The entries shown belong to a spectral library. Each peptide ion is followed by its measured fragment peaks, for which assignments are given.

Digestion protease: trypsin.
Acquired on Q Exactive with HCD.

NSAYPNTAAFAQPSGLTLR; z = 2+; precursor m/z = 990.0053
1) (1543.82,100%) y(15)
2) (178.05,97%)
3) (743.44,64%) y(7)
4) (273.12,62%) b(3)
5) (202.08,53%) b(2)
6) (1160.64,38%) y(11)
7) (1089.60,33%) y(10)
8) (210.03,31%)
9) (942.53,29%) y(9)
10) (260.04,24%)
11) (1231.67,23%) y(12)
12) (871.50,22%) y(8)
13) (1144.07,21%)
14) (160.04,21%)
15) (176.02,20%)
16) (245.12,16%) a(3)
17) (471.08,16%)
18) (706.41,14%)
19) (593.33,13%)
20) (147.11,12%)
21) (255.11,11%) b(3)-18
22) (120.08,11%) Imm-F
23) (1332.74,11%) y(13)
24) (278.05,11%)
25) (129.10,11%)
26) (1076.60,11%)
27) (1101.58,11%)
28) (763.91,9%) y(15)-17^2+
29) (314.16,9%)
30) (141.26,9%)
31) (152.40,8%)
32) (225.77,8%)
33) (342.07,8%)
34) (165.66,8%)
35) (184.08,7%)
Assignment confidence: 99%

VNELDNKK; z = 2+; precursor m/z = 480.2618
1) (860.45,100%) y(7)
2) (746.40,92%) y(6)
3) (617.36,71%) y(5)
4) (214.12,70%) b(2)
5) (129.10,56%) y(1)-18
6) (504.28,54%) y(4)
7) (110.07,44%)
8) (843.42,41%) y(7)-17
9) (430.73,35%) y(7)^2+
10) (169.10,33%)
11) (197.09,31%) b(2)-17
12) (244.09,27%) int(NE)
13) (389.25,27%) y(3)
14) (210.03,27%)
15) (234.15,27%)
16) (147.11,24%) y(1)
17) (728.39,23%) y(6)-18
18) (195.09,22%)
19) (349.16,21%)
20) (343.16,21%) b(3)
21) (871.42,20%)
22) (367.18,18%)
23) (462.25,15%)
24) (130.09,15%) y(1)-17
25) (471.75,14%) prec-17^2+
26) (226.12,14%)
27) (756.38,13%)
28) (364.70,12%) y(6)-18^2+
29) (226.08,12%) int(NE-18)
30) (278.12,12%)
31) (186.13,12%) a(2)
32) (412.72,12%)
33) (372.22,12%) y(3)-17
34) (275.21,11%) y(2)
35) (296.14,11%)
36) (303.37,11%)
37) (323.14,11%)
38) (422.22,10%) y(7)-17^2+
39) (157.13,10%)
40) (411.23,9%)
Assignment confidence: 99%

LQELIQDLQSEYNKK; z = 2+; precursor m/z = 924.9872
1) (210.03,100%)
2) (371.19,99%) b(3)
3) (242.15,79%) b(2)
4) (1252.61,53%) y(10)
5) (484.28,45%) b(4)
6) (1365.69,44%) y(11)
7) (178.05,41%)
8) (1235.60,40%) y(10)-17
9) (131.12,34%)
10) (225.12,32%) b(2)-17
11) (768.38,32%) y(6)
12) (1124.55,27%) y(9)
13) (618.83,27%)
14) (1009.53,27%) y(8)
15) (1607.82,19%) y(13)
16) (552.32,19%) y(4)
17) (1590.79,18%) y(13)-17
18) (112.32,14%)
19) (258.11,14%) int(QE)
20) (103.23,13%)
21) (167.97,12%)
Assignment confidence: 99%

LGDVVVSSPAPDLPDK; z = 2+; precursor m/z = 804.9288
1) (163.11,100%)
2) (286.14,56%) b(3)
3) (1026.50,50%) y(10)
4) (1125.56,44%) y(11)
5) (178.05,41%)
6) (852.45,40%) y(8)
7) (385.21,31%) b(4)
8) (684.35,30%) y(6)
9) (357.21,30%) a(4)
10) (371.19,25%) int(GDVV)
11) (359.19,24%) y(3)
12) (939.47,22%) y(9)
13) (1224.64,22%) y(12)
14) (272.17,22%)
15) (810.92,21%)
16) (1620.82,19%)
17) (484.27,19%) b(5)
18) (456.28,19%) a(5)
19) (107.05,16%)
20) (135.08,14%)
21) (1225.62,14%)
22) (472.28,14%) y(4)
23) (187.11,14%) int(VS)
24) (210.02,14%)
25) (1271.04,14%)
26) (1310.38,13%)
27) (1117.54,13%)
28) (132.28,12%)
29) (272.13,12%)
30) (177.10,12%)
31) (527.39,11%)
32) (141.57,11%)
33) (207.91,10%)
Assignment confidence: 99%